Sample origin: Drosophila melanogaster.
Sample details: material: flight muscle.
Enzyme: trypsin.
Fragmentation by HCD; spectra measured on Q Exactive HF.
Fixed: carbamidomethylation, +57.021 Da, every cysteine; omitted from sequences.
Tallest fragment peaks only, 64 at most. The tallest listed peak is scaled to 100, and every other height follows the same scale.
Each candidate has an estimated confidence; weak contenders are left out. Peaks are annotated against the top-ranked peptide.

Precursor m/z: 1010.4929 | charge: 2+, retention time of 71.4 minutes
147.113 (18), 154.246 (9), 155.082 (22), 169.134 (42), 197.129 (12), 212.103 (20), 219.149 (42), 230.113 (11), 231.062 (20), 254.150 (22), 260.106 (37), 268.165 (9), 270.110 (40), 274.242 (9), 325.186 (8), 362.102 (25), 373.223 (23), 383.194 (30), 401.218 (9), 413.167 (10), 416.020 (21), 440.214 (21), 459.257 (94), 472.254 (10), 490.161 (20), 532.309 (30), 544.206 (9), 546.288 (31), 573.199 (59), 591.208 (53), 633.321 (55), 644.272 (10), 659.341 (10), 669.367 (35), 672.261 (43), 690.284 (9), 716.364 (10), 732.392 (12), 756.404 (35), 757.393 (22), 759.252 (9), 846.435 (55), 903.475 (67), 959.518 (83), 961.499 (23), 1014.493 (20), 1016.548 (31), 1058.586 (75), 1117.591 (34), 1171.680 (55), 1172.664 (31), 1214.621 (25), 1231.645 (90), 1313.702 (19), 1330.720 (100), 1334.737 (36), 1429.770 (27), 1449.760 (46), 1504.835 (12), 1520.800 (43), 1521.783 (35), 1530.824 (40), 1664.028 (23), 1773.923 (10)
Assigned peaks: 147.113: y1 | 532.309: y5 | 669.367: y6 | 756.404: y7 | 903.475: y8 | 1016.548: y9 | 1117.591: y10 | 1231.645: y11 | 1330.720: y12 | 1429.770: y13 | 1530.824: y14 | 231.062: b2 | 362.102: b3 | 490.161: b4 | 591.208: b5 | 690.284: b6 | 1214.621: y11-NH3 | 1313.702: y12-NH3 | 757.393: y14-NH3^2 | 573.199: b5-H2O | 672.261: b6-H2O | 212.103: int QT-H2O | 230.113: int QT | 260.106: int MQ
Rank 1: DDMQTVVNTIFSHSQVAK
ID confidence: 99%
Other candidates: -
Modified residues: none
Calculated mass: 2018.9731 Da
Explained intensity: 44%
Bonds covered: 13 of 17
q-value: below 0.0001
Neutral mass: 2018.971 Da
Order not fixed by the main ion series: S14-A17
Likely also present: VFGPVADYLVINVSSPNTK (2+), giving 401.218: b4 | 459.257: y4 | 546.288: y5 | 633.321: y6 | 732.392: y7 | 846.435: y8 | 959.518: y9 | 1058.586: y10 | 1334.737: y12 | 1449.760: y13 | 1520.800: y14